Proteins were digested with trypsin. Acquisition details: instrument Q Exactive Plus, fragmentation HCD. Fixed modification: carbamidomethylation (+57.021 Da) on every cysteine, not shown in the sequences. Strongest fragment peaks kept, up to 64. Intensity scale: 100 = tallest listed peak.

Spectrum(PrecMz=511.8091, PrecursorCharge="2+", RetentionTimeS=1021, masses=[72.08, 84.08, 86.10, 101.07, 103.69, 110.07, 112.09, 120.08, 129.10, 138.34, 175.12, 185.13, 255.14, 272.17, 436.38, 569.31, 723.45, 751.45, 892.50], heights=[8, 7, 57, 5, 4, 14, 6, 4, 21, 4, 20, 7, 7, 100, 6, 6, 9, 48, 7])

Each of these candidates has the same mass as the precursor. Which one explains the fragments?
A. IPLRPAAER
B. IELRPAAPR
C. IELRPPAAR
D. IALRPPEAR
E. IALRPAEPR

The answer is E. Totals of matched b and y ions: 1 for A, 3 for B, 1 for C, 3 for D and 5 for E.

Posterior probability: 99%
Matched peaks: 86.10: immonium L/I, 112.09: immonium R-NH3, 175.12: y1, 185.13: b2, 255.14: y2-NH3, 272.17: y2, 569.31: y5, 723.45: a7, 751.45: b7, 892.50: y8-NH3